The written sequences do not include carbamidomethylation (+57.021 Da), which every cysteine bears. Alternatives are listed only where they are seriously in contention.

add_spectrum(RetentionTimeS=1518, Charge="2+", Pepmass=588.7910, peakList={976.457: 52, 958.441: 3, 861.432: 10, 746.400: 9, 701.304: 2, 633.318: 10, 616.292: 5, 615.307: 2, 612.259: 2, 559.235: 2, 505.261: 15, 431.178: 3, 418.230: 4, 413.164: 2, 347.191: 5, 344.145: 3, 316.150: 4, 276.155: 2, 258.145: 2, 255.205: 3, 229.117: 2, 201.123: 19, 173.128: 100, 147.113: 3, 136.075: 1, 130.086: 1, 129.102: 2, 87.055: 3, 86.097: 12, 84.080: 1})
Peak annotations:
a2: 173.128
y9: 976.457
b2: 201.123
y5: 505.261
imm L/I: 86.097
y8: 861.432
y6: 633.318
y7: 746.400
y6-NH3: 616.292
y3: 347.191
y4: 418.230
b3: 316.150
y9-H2O: 958.441
b4: 431.178
y1: 147.113
int(IDD): 344.145
y6-H2O: 615.307
y2: 276.155
y1-H2O: 129.102
y2-H2O: 258.145
int(ID): 229.117
b4-H2O: 413.164
y1-NH3: 130.086
imm K-NH3: 84.080
Best match: SIDDLQSAAEK 99%
Mods: none; Molecular formula: C48H81N13O21; Monoisotopic mass: 1175.5670 Da; Matched intensity: 96%; Bond coverage: 9 of 10; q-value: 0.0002; Protein match: Succinate--CoA ligase [ADP-forming] subunit beta, mitochondrial (SMACR_00014, A0A8S8ZFW9); Residues: 413-423; Precursor neutral mass: 1175.567 Da; Peptide ends: one end was not made by the enzyme

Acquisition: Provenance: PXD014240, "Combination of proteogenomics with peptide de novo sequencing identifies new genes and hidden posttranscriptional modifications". The sample is from Sordaria macrospora. Conditions of this sample: strain: R19027 (wild type); genotype: wild type; genome: PRJNA391581; material: mycelium; time: 7 days; medium: BMM liquid medium; method: trypsin digestion, pH 8. For digestion, trypsin was used.